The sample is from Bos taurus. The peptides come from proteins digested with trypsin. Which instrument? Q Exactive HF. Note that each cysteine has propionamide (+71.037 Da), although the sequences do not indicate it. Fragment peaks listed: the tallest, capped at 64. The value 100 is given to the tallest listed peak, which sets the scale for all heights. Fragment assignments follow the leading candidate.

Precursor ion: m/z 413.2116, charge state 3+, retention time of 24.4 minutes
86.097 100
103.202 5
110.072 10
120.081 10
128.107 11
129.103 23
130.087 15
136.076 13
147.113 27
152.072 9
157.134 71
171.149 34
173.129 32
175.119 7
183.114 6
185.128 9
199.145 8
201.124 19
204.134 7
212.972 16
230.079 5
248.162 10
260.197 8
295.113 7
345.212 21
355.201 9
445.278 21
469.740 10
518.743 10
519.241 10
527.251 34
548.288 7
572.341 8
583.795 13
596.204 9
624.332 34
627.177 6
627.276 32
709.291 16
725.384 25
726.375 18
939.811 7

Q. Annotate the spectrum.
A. 86.097 [imm(L/I)] | 110.072 [imm(H)] | 129.103 [y(1)-H2O] | 130.087 [y(1)-NH3] | 147.113 [y(1)] | 157.134 [a(2)] | 185.128 [b(2)] | 230.079 [internal DN] | 248.162 [y(2)] | 345.212 [y(3)] | 355.201 [y(6) 2+] | 469.740 [y(8) 2+] | 518.743 [y(9)-NH3 2+] | 519.241 [y(9)-NH3 2+ 13C] | 527.251 [y(9) 2+] | 572.341 [y(5)] | 583.795 [y(10) 2+]

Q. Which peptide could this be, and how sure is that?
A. ALDNDHNLPTK
Conf.: confident
Also possible: none

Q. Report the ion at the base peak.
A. That's imm(L/I) at m/z 86.097, in other words the immonium ion of leucine or isoleucine.

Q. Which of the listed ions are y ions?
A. y1, y2, y3, y5, y6, y8, y9 and y10.

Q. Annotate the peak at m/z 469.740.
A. Ion y(8) 2+ is the peak at m/z 469.740: the last 8 residues (NDHNLPTK), charge 2+.

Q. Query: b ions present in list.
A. b2.